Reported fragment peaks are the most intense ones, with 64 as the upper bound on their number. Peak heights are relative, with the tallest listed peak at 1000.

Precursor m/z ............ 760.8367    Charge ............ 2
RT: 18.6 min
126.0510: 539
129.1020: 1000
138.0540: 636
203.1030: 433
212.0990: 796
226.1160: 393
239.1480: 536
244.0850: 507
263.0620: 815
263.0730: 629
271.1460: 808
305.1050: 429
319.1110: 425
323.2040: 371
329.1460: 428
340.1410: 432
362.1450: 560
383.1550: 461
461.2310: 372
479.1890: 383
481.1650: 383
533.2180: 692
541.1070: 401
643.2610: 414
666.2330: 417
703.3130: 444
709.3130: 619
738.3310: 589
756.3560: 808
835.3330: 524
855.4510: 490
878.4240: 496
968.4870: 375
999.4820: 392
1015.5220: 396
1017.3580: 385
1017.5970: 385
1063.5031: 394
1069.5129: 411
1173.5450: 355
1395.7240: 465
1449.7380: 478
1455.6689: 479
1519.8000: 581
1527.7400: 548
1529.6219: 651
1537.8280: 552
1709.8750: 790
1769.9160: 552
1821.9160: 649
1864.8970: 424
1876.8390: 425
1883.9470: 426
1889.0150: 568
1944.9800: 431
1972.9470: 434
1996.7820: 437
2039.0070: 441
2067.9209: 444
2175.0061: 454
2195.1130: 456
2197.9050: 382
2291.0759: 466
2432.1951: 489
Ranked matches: {"DQQEAALVDM(ox)VNDG": 0.90}
Modified residues: oxidation on M10
Theoretical neutral mass: 1519.6461 Da
Share of listed intensity explained: 15%
Bond coverage: 5 of 13
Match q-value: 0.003
Assigned peaks:
126.0510: 539 "unknown"
129.1020: 1000 "unknown"
138.0540: 636 "unknown"
203.1030: 433 "unknown"
212.0990: 796 "unknown"
226.1160: 393 "unknown"
239.1480: 536 "unknown"
244.0850: 507 "b2"
263.0620: 815 "unknown"
263.0730: 629 "unknown"
271.1460: 808 "unknown"
305.1050: 429 "y3"
319.1110: 425 "unknown"
323.2040: 371 "unknown"
329.1460: 428 "unknown"
340.1410: 432 "unknown"
362.1450: 560 "unknown"
383.1550: 461 "unknown"
461.2310: 372 "unknown"
479.1890: 383 "unknown"
481.1650: 383 "unknown"
533.2180: 692 "y5-H2O"
541.1070: 401 "unknown"
643.2610: 414 "b6"
666.2330: 417 "y6"
703.3130: 444 "unknown"
709.3130: 619 "unknown"
738.3310: 589 "b7-H2O"
756.3560: 808 "b7"
835.3330: 524 "unknown"
855.4510: 490 "b8"
878.4240: 496 "y8"
968.4870: 375 "unknown"
999.4820: 392 "unknown"
1015.5220: 396 "unknown"
1017.3580: 385 "unknown"
1017.5970: 385 "unknown"
1063.5031: 394 "unknown"
1069.5129: 411 "unknown"
1173.5450: 355 "unknown"
1395.7240: 465 "unknown"
1449.7380: 478 "unknown"
1455.6689: 479 "unknown"
1519.8000: 581 "unknown"
1527.7400: 548 "unknown"
1529.6219: 651 "unknown"
1537.8280: 552 "unknown"
1709.8750: 790 "unknown"
1769.9160: 552 "unknown"
1821.9160: 649 "unknown"
1864.8970: 424 "unknown"
1876.8390: 425 "unknown"
1883.9470: 426 "unknown"
1889.0150: 568 "unknown"
1944.9800: 431 "unknown"
1972.9470: 434 "unknown"
1996.7820: 437 "unknown"
2039.0070: 441 "unknown"
2067.9209: 444 "unknown"
2175.0061: 454 "unknown"
2195.1130: 456 "unknown"
2197.9050: 382 "unknown"
2291.0759: 466 "unknown"
2432.1951: 489 "unknown"

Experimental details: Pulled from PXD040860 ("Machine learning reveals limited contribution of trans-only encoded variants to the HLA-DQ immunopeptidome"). The sample comes from Homo sapiens. The sample: run type: fraction series; strain: IHW09063; material: HLA-homozygous B lymphoblastoid cells; medium: RPMI with 15% fetal bovine serum and sodium pyruvate; extract: HLA-DQ-bound peptides (SPVL3 antibody affinity eluate); fraction: RP-HPLC fraction 22. No protease step here; the peptides were measured undigested. These spectra were measured on TripleTOF 5600.